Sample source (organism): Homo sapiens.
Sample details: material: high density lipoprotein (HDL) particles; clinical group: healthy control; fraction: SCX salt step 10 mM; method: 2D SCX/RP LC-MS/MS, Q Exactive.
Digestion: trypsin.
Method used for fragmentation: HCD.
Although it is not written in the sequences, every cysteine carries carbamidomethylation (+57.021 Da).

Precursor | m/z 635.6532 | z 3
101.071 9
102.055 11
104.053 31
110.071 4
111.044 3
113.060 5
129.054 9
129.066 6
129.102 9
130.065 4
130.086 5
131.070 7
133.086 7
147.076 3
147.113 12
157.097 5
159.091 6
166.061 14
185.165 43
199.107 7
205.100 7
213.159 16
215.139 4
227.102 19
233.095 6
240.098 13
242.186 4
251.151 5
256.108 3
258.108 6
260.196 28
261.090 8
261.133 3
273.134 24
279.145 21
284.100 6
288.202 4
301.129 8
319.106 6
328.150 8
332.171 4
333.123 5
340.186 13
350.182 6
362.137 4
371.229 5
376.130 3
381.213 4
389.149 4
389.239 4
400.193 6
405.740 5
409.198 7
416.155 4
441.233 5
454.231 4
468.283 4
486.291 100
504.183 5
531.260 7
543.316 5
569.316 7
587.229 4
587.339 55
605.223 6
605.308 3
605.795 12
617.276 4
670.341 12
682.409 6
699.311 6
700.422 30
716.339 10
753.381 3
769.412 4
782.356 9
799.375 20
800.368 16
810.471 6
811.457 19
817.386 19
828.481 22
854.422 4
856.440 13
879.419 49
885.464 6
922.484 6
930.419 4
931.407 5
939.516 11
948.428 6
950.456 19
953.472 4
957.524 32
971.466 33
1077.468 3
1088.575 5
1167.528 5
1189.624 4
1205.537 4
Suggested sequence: VIGNM[Oxidation]GQTMEQLTPELK (99%)
PTMs: oxidation on M5
Elemental formula: C80H137N21O28S2
Share of listed intensity explained: 61%
Cleavages seen: 12 of 16
Species: Homo sapiens
Observed mass: 1903.938 Da
Peak annotations: imm Q 101.071, imm E 102.055, imm M 104.053, y1-H2O 129.102, y1-NH3 130.086, y1 147.113, a2 185.165, int. TP 199.107, int. TM-CO 205.100, b2 213.159, int. LT 215.139, int. PE 227.102, int. TM 233.095, int. EQ-H2O 240.098, a3 242.186, int. EQ 258.108, y2 260.196, int. ME 261.090, int. GNM[Oxidation] 319.106, int. TPE 328.150, int. M[Oxidation]GQ 333.123, int. PEL 340.186, int. TME 362.137, y3-H2O 371.229, int. GNM[Oxidation]G 376.130, int. MEQ 389.149, y3 389.239, y7-H2O²⁺ 405.740, int. LTPE 441.233, y4-H2O 468.283, y4 486.291, b5 531.260, y5 587.339, y6-H2O 682.409, b7-NH3 699.311, y6 700.422, b7 716.339, b8-H2O 799.375, y7-H2O 810.471, y7-NH3 811.457, b8 817.386, y7 828.481, b9-H2O 930.419, b9-NH3 931.407, y8-H2O 939.516, b9 948.428, y8 957.524, b10 1077.468, b11 1205.537